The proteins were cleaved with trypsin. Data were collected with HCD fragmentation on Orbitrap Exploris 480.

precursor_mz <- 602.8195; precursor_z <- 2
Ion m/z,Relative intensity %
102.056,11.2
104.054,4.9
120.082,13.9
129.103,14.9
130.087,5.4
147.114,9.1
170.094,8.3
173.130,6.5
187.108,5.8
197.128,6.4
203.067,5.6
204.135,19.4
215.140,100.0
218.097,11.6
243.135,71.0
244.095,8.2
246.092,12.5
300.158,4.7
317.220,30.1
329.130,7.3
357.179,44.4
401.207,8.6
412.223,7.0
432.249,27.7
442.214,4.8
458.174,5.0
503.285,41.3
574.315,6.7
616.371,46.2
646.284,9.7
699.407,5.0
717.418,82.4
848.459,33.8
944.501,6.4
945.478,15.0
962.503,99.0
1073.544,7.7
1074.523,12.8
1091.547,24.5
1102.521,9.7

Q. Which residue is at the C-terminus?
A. It is lysine (K).

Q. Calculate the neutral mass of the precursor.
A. A neutral mass of 1203.624 Da follows from (m/z − 1.00728) × 2.

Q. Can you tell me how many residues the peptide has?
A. It has 11 residues.

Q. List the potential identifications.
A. LENMTLADLGK
Probability: 99%

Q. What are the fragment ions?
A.
mz,ion
102.056,immonium E
104.054,immonium M
129.103,y(1)-H2O+
130.087,y(1)-NH3+
147.114,y(1)+
187.108,y(2)-NH3+
204.135,y(2)+
215.140,a(2)+
218.097,NM-CO internal
243.135,b(2)+
244.095,EN internal
246.092,NM internal
300.158,LAD internal
317.220,y(3)+
357.179,b(3)+
401.207,TLAD internal
432.249,y(4)+
503.285,y(5)+
616.371,y(6)+
699.407,y(7)-H2O+
717.418,y(7)+
848.459,y(8)+
944.501,y(9)-H2O+
945.478,y(9)-NH3+
962.503,y(9)+
1073.544,y(10)-H2O+
1074.523,y(10)-NH3+
1091.547,y(10)+

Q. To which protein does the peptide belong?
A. Chaperonin GroEL (groL, A0A4V0YRB5, Solidesulfovibrio carbinolicus), residues 309 to 319.

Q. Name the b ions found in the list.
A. b2 and b3.

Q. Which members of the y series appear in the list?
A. y1, y2, y3, y4, y5, y6, y7, y8, y9 and y10.